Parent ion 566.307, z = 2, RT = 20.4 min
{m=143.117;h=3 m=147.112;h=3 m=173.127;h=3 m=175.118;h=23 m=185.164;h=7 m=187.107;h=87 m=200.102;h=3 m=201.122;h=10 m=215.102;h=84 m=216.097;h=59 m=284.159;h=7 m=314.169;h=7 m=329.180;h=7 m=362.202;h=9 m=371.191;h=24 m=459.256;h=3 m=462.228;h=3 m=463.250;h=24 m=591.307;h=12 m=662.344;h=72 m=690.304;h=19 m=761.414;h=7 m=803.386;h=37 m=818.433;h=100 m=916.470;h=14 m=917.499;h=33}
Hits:
1. DVVGVAQTGTGK, 99%
Molecular formula: C47H82N14O18
Calculated monoisotopic mass: 1130.5932 Da
Intensity explained: 80%
Cleavages seen: 8 of 11
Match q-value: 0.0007
Order taken from the database: D1-V2, G9-G11
Annotated peaks:
- 147.112: y1
- 187.107: a2
- 200.102: int AQ
- 215.102: b2
- 216.097: int GTG
- 314.169: b3
- 362.202: y4
- 371.191: b4
- 459.256: y10^2+
- 463.250: y5
- 591.307: y6
- 662.344: y7
- 761.414: y8
- 818.433: y9
- 917.499: y10

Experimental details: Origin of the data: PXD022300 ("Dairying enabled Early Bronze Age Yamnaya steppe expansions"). Sample details: organism: Homo sapiens; material: dental calculus (ancient). Peptides were produced with trypsin as the protease. Spectra were acquired on Q Exactive HF.